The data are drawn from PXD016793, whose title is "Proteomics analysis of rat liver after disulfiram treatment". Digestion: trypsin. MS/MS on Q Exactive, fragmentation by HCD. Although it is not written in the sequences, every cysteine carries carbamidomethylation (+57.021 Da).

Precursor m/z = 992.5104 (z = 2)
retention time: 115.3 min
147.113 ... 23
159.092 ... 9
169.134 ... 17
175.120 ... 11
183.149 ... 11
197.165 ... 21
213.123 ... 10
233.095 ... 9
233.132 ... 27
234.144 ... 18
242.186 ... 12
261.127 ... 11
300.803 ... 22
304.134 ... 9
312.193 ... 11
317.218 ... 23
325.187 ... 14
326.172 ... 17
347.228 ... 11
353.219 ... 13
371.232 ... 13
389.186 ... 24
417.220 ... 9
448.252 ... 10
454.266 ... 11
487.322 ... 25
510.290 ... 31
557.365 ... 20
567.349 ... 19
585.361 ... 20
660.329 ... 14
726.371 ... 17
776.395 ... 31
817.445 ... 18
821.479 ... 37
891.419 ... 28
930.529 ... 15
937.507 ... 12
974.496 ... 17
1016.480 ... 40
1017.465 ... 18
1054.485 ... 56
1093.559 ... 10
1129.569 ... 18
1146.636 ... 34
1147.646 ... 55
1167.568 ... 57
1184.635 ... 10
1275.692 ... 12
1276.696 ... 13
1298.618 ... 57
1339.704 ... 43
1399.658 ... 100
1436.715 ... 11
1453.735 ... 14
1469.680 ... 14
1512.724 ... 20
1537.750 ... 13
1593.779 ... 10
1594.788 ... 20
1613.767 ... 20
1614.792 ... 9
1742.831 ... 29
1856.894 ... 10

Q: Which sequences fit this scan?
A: KIETITMIYDCEGLGLK
Confidence in the match: firm, 99%

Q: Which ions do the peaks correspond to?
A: 1399.658 (y12), 1298.618 (y11), 1167.568 (y10), 1054.485 (y9), 776.395 (y7), 1742.831 (y15), 891.419 (y8), 487.322 (y5), 317.218 (y3), 147.113 (y1), 585.361 (b5), 1512.724 (y13), 557.365 (a5), 1613.767 (y14), 567.349 (b5-H2O), 817.445 (b7), 930.529 (b8), 371.232 (b3), 353.219 (b3-H2O), 242.186 (b2), 454.266 (b4-H2O), 233.095 (internal TM)
Further peaks fit a co-eluting peptide: M[+15.9949]LQGTCGAPIDPTIYLSK (2+), giving 234.144 (y2), 261.127 (b2), 347.228 (y3), 389.186 (b3), 510.290 (y4), 821.479 (y7), 1146.636 (y10)